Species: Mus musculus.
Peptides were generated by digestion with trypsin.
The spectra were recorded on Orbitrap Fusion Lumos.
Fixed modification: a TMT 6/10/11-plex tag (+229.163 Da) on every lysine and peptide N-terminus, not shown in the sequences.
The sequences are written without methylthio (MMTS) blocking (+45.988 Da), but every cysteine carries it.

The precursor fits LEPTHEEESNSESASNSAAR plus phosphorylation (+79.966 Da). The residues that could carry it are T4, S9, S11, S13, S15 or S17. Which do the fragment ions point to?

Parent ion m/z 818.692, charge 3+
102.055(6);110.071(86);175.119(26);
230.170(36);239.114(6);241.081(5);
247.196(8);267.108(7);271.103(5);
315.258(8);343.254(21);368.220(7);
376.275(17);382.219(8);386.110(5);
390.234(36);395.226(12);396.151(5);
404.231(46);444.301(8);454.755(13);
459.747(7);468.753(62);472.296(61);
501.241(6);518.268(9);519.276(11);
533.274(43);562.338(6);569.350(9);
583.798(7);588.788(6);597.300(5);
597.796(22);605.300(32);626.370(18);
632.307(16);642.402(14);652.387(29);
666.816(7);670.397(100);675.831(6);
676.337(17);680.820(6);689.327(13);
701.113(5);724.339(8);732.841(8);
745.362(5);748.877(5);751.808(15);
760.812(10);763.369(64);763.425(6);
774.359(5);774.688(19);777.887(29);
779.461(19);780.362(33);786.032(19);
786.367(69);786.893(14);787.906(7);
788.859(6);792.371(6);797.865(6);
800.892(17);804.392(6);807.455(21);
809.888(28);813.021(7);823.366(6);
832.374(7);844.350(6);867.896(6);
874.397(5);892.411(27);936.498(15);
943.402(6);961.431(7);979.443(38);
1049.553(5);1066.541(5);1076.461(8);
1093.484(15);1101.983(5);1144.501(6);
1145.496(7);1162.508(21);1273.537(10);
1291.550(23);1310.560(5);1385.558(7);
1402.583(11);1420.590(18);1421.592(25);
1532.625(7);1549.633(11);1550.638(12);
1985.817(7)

The site is S9, and the peptide is written LEPTHEEES(ph)NSESASNSAAR. The modification must be on S9, not on S11, to fit y10 at 979.443 and y11 at 1093.484. When tested against y8 at 763.369, y9 at 892.411 and y10 at 979.443, the placement at S9 holds and the placement at S13 does not. Fits S9, not T4: b6^2 at 468.753, b7^2 at 533.274 and b4 at 670.397.

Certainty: secure
Peaks accounted for:
mz,ion
175.119,y1
518.268,y5
605.300,y6
676.337,y7
763.369,y8
892.411,y9
979.443,y10
1093.484,y11
343.254,b1
472.296,b2
569.350,b3
670.397,b4
807.455,b5
936.498,b6
468.753,b6^2
533.274,b7^2
597.796,b8^2
501.241,y5-17
745.362,y8-18
874.397,y9-18
961.431,y10-18
1076.461,y11-17
1162.508,y12-98
1291.550,y13-98
1420.590,y14-98
1549.633,y15-98
652.387,b4-18
395.226,b5-18^2
459.747,b6-18^2
588.788,b8-18^2
632.307,b9-98^2
689.327,b10-98^2
732.841,b11-98^2
315.258,a1
444.301,a2
642.402,a4
779.461,a5
786.032,prec-98^3
813.021,prec-17^3
239.114,internal TH
267.108,internal HE
396.151,internal HEE
102.055,imm. E
110.071,imm. H
230.170,tag ion
1421.592,y14-98 13C
1550.638,y15-98 13C